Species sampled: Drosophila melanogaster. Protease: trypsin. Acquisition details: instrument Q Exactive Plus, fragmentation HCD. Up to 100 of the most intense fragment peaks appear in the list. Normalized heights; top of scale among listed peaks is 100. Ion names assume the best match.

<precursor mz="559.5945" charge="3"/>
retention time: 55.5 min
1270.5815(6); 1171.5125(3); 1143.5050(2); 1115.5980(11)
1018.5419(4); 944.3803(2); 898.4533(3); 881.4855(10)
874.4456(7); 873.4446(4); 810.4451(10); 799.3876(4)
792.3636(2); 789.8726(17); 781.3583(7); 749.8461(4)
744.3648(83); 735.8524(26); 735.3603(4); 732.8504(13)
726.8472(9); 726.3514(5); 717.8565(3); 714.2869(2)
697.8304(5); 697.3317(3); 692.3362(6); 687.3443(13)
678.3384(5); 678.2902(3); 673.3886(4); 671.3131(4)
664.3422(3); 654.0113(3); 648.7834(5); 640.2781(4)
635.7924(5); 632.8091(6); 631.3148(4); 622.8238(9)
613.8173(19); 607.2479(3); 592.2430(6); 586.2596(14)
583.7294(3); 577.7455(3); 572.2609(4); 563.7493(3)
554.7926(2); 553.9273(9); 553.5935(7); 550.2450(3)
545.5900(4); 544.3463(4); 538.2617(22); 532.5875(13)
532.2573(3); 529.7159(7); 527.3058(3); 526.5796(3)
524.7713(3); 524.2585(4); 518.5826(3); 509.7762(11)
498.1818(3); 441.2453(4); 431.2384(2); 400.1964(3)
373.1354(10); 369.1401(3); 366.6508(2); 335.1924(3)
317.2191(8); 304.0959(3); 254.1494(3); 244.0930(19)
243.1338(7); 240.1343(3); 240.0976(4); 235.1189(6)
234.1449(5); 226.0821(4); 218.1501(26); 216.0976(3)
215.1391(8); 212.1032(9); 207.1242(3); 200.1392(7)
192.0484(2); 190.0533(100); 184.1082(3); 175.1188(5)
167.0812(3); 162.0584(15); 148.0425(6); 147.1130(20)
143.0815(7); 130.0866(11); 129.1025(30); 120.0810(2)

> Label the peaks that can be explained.
- 147.1130: y1
- 218.1501: y2
- 317.2191: y3
- 544.3463: y5
- 673.3886: y6
- 810.4451: y7
- 881.4855: y8
- 441.2453: y8²⁺
- 1018.5419: y9
- 509.7762: y9²⁺
- 1115.5980: y10
- 622.8238: y11²⁺
- 687.3443: y12²⁺
- 744.3648: y13²⁺
- 190.0533: b1
- 304.0959: b2
- 129.1025: y1-H2O
- 130.0866: y1-NH3
- 200.1392: y2-H2O
- 613.8173: y11-H2O²⁺
- 678.3384: y12-H2O²⁺
- 735.3603: y13-H2O²⁺
- 735.8524: y13-NH3²⁺
- 240.0976: b2-CH4SO
- 369.1401: b3-CH4SO
- 498.1818: b4-CH4SO
- 162.0584: a1
- 538.2617: precursor-CH4SO³⁺
- 553.5935: precursor-H2O³⁺
- 207.1242: PH-CO internal
- 216.0976: NE-CO internal
- 226.0821: NE-H2O internal
- 235.1189: PH internal
- 244.0930: NE internal
- 373.1354: NEE internal
- 572.2609: PHAHE internal
- 553.9273: precursor-H2O³⁺ M+1

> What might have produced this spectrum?
[Acetyl]-M[Oxidation]NEEPHAHENLVAK
Estimated probability: 99%

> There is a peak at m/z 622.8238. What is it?
At m/z 622.8238 the ion is y11²⁺, which denotes the last 11 residues (EPHAHENLVAK), charge 2+.

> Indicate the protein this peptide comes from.
Probable peptidoglycan muropeptide transporter SLC46 (SLC46, A1Z7R6), residues 1 to 14.

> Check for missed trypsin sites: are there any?
None.

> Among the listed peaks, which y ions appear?
y1, y2, y3, y5, y6, y7, y8, y9, y10, y11, y12 and y13.